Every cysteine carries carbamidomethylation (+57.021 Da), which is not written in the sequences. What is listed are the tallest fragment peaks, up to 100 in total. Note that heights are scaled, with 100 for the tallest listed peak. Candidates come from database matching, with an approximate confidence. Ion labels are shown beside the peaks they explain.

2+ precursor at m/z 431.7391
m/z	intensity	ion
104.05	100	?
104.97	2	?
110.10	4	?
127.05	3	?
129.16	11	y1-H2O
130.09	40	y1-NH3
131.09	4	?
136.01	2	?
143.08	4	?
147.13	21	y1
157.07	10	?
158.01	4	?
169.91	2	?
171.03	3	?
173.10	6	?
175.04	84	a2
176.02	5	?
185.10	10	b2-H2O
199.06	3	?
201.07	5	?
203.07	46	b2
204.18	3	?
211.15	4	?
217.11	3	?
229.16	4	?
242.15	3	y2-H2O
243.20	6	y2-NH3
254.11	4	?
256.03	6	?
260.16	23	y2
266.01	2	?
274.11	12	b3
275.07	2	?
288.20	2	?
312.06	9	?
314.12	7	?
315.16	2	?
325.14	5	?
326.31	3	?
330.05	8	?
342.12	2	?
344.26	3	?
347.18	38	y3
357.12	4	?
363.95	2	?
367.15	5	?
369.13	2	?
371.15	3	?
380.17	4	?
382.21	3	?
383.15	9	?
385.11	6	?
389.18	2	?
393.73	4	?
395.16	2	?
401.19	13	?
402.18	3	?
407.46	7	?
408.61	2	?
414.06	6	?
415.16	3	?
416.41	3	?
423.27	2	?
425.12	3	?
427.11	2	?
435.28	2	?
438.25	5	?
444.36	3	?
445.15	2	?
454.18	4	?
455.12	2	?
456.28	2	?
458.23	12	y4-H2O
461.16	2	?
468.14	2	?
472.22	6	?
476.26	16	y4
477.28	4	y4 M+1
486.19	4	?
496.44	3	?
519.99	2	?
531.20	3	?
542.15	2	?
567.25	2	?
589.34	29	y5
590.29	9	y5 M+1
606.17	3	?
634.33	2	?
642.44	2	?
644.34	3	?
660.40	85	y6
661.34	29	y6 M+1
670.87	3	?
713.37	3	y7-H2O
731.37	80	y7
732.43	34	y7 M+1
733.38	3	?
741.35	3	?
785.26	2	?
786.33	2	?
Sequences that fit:
* MAALESLK 99%
Modifications: none | Calculated mass: 861.4630 Da | Precursor error: +0.8 ppm | Backbone bonds with an ion: 7 of 7 | Protein: Myomesin-1 (MYOM1, P52179) | Protein's organism: Homo sapiens | Residues the ladder does not order: none

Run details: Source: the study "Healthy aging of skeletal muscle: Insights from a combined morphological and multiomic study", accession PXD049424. Taxonomy: Homo sapiens. The sample: material: skeletal muscle biopsy; clinical group: healthy (no neuromuscular disorder); extract: whole tissue protein lysate, tryptic digest. The proteins had been digested by trypsin. Acquisition: HCD on Orbitrap Fusion Lumos. Fragment tolerance: 0.5 m/z.